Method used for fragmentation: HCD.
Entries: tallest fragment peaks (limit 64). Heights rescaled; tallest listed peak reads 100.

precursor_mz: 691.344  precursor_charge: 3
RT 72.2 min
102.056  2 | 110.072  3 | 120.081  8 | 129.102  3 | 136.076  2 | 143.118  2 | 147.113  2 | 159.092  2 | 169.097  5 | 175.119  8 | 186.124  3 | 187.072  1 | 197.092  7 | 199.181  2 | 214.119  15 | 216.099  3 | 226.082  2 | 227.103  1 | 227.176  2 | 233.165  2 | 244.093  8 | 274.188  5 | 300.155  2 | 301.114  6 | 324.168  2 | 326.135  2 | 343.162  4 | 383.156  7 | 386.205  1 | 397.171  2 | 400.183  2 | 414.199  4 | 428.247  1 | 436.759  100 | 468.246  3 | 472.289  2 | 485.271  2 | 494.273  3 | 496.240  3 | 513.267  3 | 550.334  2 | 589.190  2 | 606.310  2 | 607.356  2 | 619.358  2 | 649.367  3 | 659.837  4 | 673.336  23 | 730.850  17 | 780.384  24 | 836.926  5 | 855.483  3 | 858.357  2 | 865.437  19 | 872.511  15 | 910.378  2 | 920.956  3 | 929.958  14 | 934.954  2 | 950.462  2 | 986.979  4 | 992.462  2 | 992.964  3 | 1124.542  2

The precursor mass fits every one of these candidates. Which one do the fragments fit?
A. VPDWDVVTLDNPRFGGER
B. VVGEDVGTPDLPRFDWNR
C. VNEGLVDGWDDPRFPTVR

Answer: C
In terms of matched b and y ions, the counts are 2 for A, 2 for B and 18 for C.

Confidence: almost certain, 99%
Marked peaks: y1 = 175.119; y2 = 274.188; y4 = 472.289; y5 = 619.358; y7 = 872.511; y7^2 = 436.759; y8^2 = 494.273; y11^2 = 673.336; y12^2 = 730.850; y13^2 = 780.384; y14^2 = 836.926; y15^2 = 865.437; y16^2 = 929.958; y17^2 = 986.979; b2 = 214.119; b3 = 343.162; b4 = 400.183; b5 = 513.267; y7-NH3 = 855.483; y7-NH3^2 = 428.247; y8-H2O^2 = 485.271; y16-H2O^2 = 920.956; b2-NH3 = 197.092; b3-NH3 = 326.135; b4-NH3 = 383.156; b5-NH3 = 496.240; a2 = 186.124; int(EG) = 187.072; int(NE-CO) = 216.099; int(NE-H2O) = 226.082; int(NE) = 244.093; int(EGL) = 300.155; int(NEG) = 301.114; int(NEGL) = 414.199; imm(E) = 102.056; imm(F) = 120.081; imm(W) = 159.092